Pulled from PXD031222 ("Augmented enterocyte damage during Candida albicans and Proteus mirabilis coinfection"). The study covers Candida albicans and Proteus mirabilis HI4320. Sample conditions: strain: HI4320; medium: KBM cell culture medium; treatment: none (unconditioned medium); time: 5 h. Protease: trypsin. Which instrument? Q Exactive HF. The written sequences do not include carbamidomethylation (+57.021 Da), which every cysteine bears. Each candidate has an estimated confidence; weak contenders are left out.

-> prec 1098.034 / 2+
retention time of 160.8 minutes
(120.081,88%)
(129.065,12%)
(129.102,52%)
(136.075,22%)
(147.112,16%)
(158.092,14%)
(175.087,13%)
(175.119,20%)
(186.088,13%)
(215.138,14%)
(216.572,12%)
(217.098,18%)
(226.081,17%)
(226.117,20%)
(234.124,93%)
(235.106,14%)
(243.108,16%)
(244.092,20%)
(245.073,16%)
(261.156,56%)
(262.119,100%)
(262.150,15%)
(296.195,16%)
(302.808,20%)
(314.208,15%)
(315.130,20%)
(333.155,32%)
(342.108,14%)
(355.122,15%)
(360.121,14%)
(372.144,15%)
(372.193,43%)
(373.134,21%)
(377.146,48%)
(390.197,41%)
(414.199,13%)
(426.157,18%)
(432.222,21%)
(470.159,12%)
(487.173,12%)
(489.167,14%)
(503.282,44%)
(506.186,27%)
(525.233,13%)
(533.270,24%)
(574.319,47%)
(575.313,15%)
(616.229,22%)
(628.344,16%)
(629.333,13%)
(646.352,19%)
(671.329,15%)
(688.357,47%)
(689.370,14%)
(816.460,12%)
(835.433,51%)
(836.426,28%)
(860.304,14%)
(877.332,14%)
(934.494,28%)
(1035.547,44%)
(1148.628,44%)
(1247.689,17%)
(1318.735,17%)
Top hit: NFDEQNEAVLTVFNAIENK
Certainty: 99%
Modified residues: none; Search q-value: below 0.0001; Protein: LysR-family transcriptional regulator (hexA, B4EZD2); Residues: 269-287; Organism: Proteus mirabilis
Assigned peaks:
Imm-F	120.081
y1-H2O	129.102
y1	147.112
internal-NA-CO	158.092
internal-NA	186.088
internal-LT	215.138
internal-NE-H2O	226.081
a2	234.124
internal-QN	243.108
internal-NE	244.092
y2	261.156
b2	262.119
internal-VLT-H2O	296.195
internal-VLT	314.208
internal-NEA	315.130
internal-FNA	333.155
internal-DEQ-H2O	355.122
b3-NH3	360.121
y3-H2O	372.193
internal-DEQ	373.134
b3	377.146
y3	390.197
internal-NEAV	414.199
internal-VFNA	432.222
b4-NH3	489.167
y4	503.282
b4	506.186
y5	574.319
b5-H2O	616.229
y6-NH3	671.329
y6	688.357
y7	835.433
b7-NH3	860.304
b7	877.332
y8	934.494
y9	1035.547
y10	1148.628
y11	1247.689
y12	1318.735